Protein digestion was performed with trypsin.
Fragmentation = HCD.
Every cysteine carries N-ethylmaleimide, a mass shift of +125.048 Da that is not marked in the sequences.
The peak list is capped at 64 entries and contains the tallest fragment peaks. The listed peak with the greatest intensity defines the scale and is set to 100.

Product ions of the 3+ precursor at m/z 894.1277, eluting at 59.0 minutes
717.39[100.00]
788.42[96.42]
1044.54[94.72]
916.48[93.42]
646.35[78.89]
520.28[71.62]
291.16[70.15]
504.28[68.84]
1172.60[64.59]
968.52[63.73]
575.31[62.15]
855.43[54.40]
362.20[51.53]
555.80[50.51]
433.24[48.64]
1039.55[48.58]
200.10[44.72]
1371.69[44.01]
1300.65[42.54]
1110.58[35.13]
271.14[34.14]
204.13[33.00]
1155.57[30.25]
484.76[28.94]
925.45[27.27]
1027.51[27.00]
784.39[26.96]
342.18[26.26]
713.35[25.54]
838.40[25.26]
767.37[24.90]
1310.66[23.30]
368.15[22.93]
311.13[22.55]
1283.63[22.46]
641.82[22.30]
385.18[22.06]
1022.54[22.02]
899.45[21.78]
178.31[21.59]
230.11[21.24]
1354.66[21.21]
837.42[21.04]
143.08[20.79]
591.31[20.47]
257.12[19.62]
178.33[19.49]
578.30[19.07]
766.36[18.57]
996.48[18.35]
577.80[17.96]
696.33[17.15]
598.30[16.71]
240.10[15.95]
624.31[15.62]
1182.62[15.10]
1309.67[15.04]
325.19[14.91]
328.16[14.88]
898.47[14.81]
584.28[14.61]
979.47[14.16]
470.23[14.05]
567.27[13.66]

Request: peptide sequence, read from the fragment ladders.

For precursor m/z 894.1277 and charge 3+: neutral mass 2679.361 Da.

With water plus a proton (19.018) as the starting point, the y ladder from the C-terminus reads:
y2 204.13: +185.11 = a gap that may be G + K (this step gives no order)
y3 291.16: +87.03 = S
y4 362.20: +71.04 = A
y5 433.24: +71.04 = A
y6 504.28: +71.04 = A
y7 575.31: +71.03 = A
y8 646.35: +71.04 = A
y9 717.39: +71.04 = A
y10 788.42: +71.03 = A
y11 916.48: +128.06 = Q
y12 1044.54: +128.06 = Q
y13 1172.60: +128.06 = Q
y14 1300.65: +128.05 = Q
y15 1371.69: +71.04 = A
From: last y ion; to: whole peptide (MH+); difference: 1308.68 = a gap (residues unknown)

The b series is read from the N-terminus and starts from a proton (1.007):
b2 143.08: +142.07 = tentatively A + A
b3 230.11: +87.03 = S
b 713.35: +483.24 = a gap (residues unknown)
b 784.39: +71.04 = A
b 855.43: +71.04 = A
b 968.52: +113.09 = L/I
b 1039.55: +71.03 = A
b 1110.58: +71.03 = A

Across the two ladders, b 1110.58 to the complement of y 1371.69: 199.11 = a gap that may be A + Q (this step gives no order)

Reading, N- to C-terminus: [gap 142.07]S[gap 483.24]AALAA[gap 199.11]AQQQQAAAAAAAS[gap 185.11] (unresolved stretches are given as masses). L is written for L/I.

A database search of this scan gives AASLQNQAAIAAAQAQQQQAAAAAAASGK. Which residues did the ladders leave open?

142.07: AA, 142.074 by calculation
483.24: LQNQ, 483.244 by calculation
199.11: AQ, 199.096 by calculation
185.11: GK, 185.116 by calculation
The whole peptide comes to 2679.369 Da, against 2679.361 measured.

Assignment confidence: confident
Explained peaks: 204.13 y2, 291.16 y3, 362.20 y4, 433.24 y5, 504.28 y6, 575.31 y7, 646.35 y8, 717.39 y9, 788.42 y10, 916.48 y11, 1044.54 y12, 1172.60 y13, 1300.65 y14, 1371.69 y15, 143.08 b2, 230.11 b3, 713.35 b7, 784.39 b8, 855.43 b9, 968.52 b10, 1039.55 b11, 1110.58 b12, 898.47 y11-H2O, 899.45 y11-NH3, 1027.51 y12-NH3, 1155.57 y13-NH3, 577.80 y13-H2O^2, 1283.63 y14-NH3, 641.82 y14-H2O^2, 1354.66 y15-NH3, 325.19 b4-H2O, 837.42 b9-H2O, 838.40 b9-NH3, 200.10 int QA, 257.12 int QQ, 271.14 int QAA, 328.16 int QAQ, 342.18 int AAAQ, 385.18 int QQQ, 578.30 y13-H2O^2 13C